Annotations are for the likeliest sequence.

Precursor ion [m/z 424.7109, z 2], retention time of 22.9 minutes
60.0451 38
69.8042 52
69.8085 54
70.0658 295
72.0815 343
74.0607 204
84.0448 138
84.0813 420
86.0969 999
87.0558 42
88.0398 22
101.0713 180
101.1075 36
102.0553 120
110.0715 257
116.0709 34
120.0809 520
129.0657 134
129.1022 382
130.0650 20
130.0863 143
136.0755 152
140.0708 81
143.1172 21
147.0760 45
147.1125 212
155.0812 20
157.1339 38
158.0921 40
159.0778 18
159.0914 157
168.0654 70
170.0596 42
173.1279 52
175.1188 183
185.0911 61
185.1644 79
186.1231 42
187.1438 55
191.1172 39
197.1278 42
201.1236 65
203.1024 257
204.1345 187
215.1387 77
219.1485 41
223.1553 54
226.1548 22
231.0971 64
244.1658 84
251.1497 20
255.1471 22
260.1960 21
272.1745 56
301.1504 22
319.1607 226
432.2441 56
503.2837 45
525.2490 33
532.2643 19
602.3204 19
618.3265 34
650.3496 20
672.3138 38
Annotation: y1 +K 147.1125, y2 +G 204.1345, y3 +D 319.1607, y4 +L 432.2441, y5 +W 618.3265, b2 +TE 231.0971, y1-H2O 129.1022, y1-NH3 130.0863, y2-H2O 186.1231, y3-H2O 301.1504, a1 74.0607, a2 203.1024, immonium E-H2O 84.0448, immonium K-NH3 84.0813, immonium L/I 86.0969, immonium D 88.0398, immonium K 101.1075, immonium E 102.0553, immonium W 159.0914
Peptide call: TEWLDGK
Posterior probability: 99%
Formula: C38H57N9O13; Mass error: -0.4 ppm; Order not shown by the fragments: T1-E2

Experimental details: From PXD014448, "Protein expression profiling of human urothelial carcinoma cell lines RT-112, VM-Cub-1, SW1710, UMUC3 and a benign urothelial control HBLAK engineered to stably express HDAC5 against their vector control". organism=Homo sapiens. Recorded for this sample: strain: UM-UC-3; material: cultured cells; genotype: HDAC5 overexpression (lentiviral); health: urothelial carcinoma; medium: DMEM GlutaMAX with 10% fetal calf serum. Enzyme used for proteolysis: trypsin. The measurements used Q Exactive as the mass spectrometer and HCD for fragmentation.